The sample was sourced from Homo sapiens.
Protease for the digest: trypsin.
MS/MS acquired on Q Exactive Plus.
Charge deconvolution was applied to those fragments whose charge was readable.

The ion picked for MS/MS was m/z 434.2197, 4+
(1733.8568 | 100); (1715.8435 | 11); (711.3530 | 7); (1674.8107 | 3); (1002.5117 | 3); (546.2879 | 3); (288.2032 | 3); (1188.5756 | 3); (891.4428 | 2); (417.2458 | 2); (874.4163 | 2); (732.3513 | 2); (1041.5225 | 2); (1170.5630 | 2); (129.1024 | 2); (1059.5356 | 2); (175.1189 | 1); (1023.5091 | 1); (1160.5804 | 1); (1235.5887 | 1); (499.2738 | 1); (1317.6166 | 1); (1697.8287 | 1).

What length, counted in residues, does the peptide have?
The peptide is 14 residues long.

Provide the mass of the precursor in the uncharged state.
The expression (m/z − 1.00728) × 4 evaluates to 1732.850 Da.

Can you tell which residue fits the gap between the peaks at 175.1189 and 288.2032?
The gap equals 113.0843 and corresponds to leucine or isoleucine (L/I), which has a residue mass of 113.0841.

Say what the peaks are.
175.12	y1
288.20	y2
417.25	y3
546.29	y4
732.35	y6
1023.51	y8
1235.59	y10
499.27	b4
711.35	b6
874.42	b7
1002.51	b8
1059.54	b9
1188.58	b10
1317.62	b11
1041.52	b9-H2O
1170.56	b10-H2O
1160.58	a10
1733.86	parent

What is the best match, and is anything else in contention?
RGERPDYKGEEELR
Match probability: 99%

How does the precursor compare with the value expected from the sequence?
The calculated m/z comes out at 434.2196, for an error of +0.2 ppm.